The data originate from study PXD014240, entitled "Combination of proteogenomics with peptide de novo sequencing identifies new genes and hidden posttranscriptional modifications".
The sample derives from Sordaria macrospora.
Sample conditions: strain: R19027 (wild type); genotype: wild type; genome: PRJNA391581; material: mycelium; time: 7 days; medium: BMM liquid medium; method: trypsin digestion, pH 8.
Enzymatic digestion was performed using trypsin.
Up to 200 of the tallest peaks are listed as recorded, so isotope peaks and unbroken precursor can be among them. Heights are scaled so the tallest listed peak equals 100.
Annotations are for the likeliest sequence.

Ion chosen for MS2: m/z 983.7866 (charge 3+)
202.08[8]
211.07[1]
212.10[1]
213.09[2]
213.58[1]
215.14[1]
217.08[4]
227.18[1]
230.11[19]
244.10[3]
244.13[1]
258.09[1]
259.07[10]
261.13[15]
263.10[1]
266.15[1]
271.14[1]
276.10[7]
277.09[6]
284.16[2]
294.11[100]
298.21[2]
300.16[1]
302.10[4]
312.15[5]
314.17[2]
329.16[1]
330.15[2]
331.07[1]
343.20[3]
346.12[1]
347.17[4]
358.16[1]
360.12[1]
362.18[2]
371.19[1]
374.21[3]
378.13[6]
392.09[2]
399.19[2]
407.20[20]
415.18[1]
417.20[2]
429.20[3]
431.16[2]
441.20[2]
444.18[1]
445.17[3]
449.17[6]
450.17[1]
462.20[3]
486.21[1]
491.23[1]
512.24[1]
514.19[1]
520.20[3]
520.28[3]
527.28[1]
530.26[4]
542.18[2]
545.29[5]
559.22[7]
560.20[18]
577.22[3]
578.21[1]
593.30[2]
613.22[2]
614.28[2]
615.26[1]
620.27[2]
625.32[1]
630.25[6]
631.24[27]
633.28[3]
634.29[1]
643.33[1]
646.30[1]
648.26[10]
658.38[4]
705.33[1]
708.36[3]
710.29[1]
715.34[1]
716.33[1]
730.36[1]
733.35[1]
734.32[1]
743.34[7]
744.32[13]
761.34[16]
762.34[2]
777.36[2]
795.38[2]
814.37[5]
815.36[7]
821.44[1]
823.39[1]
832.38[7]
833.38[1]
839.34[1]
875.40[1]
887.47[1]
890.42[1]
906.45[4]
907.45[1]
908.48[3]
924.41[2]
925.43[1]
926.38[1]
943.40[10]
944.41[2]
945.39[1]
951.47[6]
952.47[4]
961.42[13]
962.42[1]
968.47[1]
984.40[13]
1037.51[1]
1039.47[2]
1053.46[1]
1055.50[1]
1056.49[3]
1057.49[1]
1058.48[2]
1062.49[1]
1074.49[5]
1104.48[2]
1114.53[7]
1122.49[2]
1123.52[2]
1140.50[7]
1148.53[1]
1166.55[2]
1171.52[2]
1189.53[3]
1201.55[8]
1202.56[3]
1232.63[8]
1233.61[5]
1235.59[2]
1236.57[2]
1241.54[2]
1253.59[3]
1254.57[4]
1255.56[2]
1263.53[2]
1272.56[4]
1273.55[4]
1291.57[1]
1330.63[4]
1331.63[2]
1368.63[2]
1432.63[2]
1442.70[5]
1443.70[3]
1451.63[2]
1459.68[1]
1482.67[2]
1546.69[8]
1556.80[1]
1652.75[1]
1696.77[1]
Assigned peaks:
mz,ion
294.11,y2 +M(ox)Q
407.20,y3 +I
520.28,y4 +L
708.36,y6 +ST
823.39,y7 +D
951.47,y8 +K
1114.53,y9 +Y
1330.63,y11 +ES
1459.68,y12 +E
1546.69,y13 +S
347.17,b3 +QAF
462.20,b4 +D
577.22,b5 +D
648.26,b6 +A
761.34,b7 +I
832.38,b8 +A
961.42,b9 +E
1074.49,b10 +L
1189.53,b11 +D
230.11,y2-CH4SO
276.10,y2-H2O
277.09,y2-NH3
343.20,y3-CH4SO
1235.59,y22-H2O++
329.16,b3-H2O
330.15,b3-NH3
444.18,b4-H2O
445.17,b4-NH3
559.22,b5-H2O
560.20,b5-NH3
630.25,b6-H2O
631.24,b6-NH3
743.34,b7-H2O
744.32,b7-NH3
814.37,b8-H2O
815.36,b8-NH3
943.40,b9-H2O
1056.49,b10-H2O
1171.52,b11-H2O
1272.56,b12-H2O
1273.55,b12-NH3
620.27,a6
733.35,a7
215.14,internal-TL
217.08,internal-DT
227.18,internal-LI
244.13,internal-KD
261.13,internal-IM(ox)
263.10,internal-FD
300.16,internal-DAI
302.10,internal-DDA
314.17,internal-IAE
346.12,internal-SEE
358.16,internal-ELD
371.19,internal-DAIA
374.21,internal-LIM(ox)
378.13,internal-FDD
415.18,internal-DDAI
417.20,internal-DTLS
429.20,internal-AELD
449.17,internal-AFDD
450.17,internal-AFDD iso1
833.38,b8 iso1
944.41,b9-H2O iso1
962.42,b9 iso1
1057.49,b10-H2O iso1
1331.63,y11 iso1
Sequences that fit:
#1 QAFDDAIAELDTLSEESYKDSTLIM(ox)Q | very high, 99%
Modifications: oxidation on M25; Calculated mass: 2948.3485 Da; Precursor mass error: -3.6 ppm; Bond coverage: 19 of 25; Observed mass: 2948.338 Da; Cleavage: one end was not made by the enzyme